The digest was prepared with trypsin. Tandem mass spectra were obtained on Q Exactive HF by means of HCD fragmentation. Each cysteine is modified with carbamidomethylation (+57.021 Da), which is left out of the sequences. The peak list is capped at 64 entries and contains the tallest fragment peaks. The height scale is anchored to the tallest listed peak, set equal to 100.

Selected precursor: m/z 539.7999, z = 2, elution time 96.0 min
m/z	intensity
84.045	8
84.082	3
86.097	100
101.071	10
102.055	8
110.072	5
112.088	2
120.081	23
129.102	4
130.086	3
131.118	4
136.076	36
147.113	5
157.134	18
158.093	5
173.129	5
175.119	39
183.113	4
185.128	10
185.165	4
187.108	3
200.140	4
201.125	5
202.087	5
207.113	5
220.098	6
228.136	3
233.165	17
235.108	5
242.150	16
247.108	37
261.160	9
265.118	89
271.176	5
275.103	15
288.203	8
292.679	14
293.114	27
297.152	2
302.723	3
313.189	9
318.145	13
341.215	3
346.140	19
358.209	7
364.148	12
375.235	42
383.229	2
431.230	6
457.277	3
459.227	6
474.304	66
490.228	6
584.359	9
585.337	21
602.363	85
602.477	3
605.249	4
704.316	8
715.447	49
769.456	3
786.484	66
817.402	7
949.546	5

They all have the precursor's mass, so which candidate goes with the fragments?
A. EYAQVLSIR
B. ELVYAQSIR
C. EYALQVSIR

C, which is EYALQVSIR. Ion matches (b and y): 8 for A, 4 for B and 10 for C.

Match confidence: almost certain, 99%
Annotation: {"84.045": "imm E-H2O", "86.097": "imm L/I", "101.071": "imm Q", "102.055": "a1+", "112.088": "imm R-NH3", "136.076": "imm Y", "157.134": "internal AL-CO", "158.093": "y1-NH3+", "173.129": "internal SI-CO", "175.119": "y1+", "183.113": "internal SI-H2O", "185.128": "internal AL", "187.108": "internal VS", "200.140": "internal QV-CO", "201.125": "internal SI", "207.113": "internal YA-CO", "228.136": "internal QV", "235.108": "internal YA", "242.150": "internal LQ", "265.118": "a2+", "271.176": "y2-NH3+", "275.103": "b2-H2O+", "288.203": "y2+", "292.679": "y5-H2O++", "293.114": "b2+", "313.189": "internal ALQ", "346.140": "b3-H2O+", "358.209": "y3-NH3+", "364.148": "b3+", "375.235": "y3+", "457.277": "y4-NH3+", "459.227": "b4-H2O+", "474.304": "y4+", "585.337": "y5-NH3+", "602.363": "y5+", "715.447": "y6+", "769.456": "y7-NH3+", "786.484": "y7+", "949.546": "y8+"}